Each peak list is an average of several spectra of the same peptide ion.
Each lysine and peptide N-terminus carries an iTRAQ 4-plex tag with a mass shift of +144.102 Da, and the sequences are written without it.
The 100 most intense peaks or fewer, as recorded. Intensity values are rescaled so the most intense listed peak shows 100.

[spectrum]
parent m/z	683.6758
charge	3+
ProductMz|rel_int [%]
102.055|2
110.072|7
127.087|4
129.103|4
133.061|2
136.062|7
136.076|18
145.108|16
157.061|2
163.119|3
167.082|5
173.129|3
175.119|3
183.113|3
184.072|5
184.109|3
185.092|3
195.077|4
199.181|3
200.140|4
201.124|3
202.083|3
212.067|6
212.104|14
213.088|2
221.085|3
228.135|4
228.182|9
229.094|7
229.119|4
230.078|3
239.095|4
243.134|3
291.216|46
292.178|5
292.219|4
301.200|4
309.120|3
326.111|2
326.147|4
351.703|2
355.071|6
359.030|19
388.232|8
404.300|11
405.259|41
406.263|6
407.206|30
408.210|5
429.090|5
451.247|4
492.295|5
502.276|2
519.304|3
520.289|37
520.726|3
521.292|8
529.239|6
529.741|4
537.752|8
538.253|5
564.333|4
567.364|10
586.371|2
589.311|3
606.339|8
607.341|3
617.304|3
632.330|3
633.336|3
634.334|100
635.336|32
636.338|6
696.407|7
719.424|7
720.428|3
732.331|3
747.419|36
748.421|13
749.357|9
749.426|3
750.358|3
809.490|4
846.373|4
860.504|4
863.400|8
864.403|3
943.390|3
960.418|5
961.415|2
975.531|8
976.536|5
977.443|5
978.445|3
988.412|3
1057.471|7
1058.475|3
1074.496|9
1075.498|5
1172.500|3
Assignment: FDLNIIDPNNNDDNK [confident, 99%]
Formula: C82[13C]6H137N23[15N]2O31
Monoisotopic mass: 2048.0054 Da
Matched intensity: 74%
Cleavages seen: 12 of 14
Residues the ladder does not order: N11-D13
Fragment matches: 145.108 whole tag, 184.109 int(PN-CO), 185.092 int(DP-CO), 200.140 int(LN-CO), 201.124 int(DL-CO), 202.083 int(ND-CO), 212.104 int(PN), 213.088 int(DP), 228.135 int(LN), 229.094 int(NN), 229.119 int(DL), 230.078 int(ND), 291.216 y_1, 292.178 b_1, 292.219 y_1 isotope, 326.147 int(PNN), 388.232 y_2-NH3, 405.259 y_2, 406.263 y_2 isotope, 407.206 b_2, 408.210 b_2 isotope, 492.295 a_3, 502.276 b_3-H2O, 520.289 b_3, 521.292 b_3 isotope, 529.239 y_8-NH3(2+), 529.741 y_8-NH3(2+) isotope, 537.752 y_8(2+), 538.253 y_8(2+) isotope, 606.339 a_4, 607.341 a_4 isotope, 617.304 b_4-NH3, 634.334 b_4, 635.336 b_4 isotope, 636.338 b_4 2nd isotope, 719.424 a_5, 720.428 a_5 isotope, 732.331 y_5-NH3, 747.419 b_5, 748.421 b_5 isotope, 749.357 y_5, 749.426 b_5 2nd isotope, 750.358 y_5 isotope, 846.373 y_6-NH3, 860.504 b_6, 863.400 y_6, 864.403 y_6 isotope, 960.418 y_7-NH3, 961.415 y_7-NH3 isotope, 975.531 b_7, 976.536 b_7 isotope, 977.443 y_7, 978.445 y_7 isotope, 1057.471 y_8-NH3, 1058.475 y_8-NH3 isotope, 1074.496 y_8, 1075.498 y_8 isotope, 1172.500 y_9-NH3

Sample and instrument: Material from Plasmodium falciparum was analysed. Fragmentation by HCD.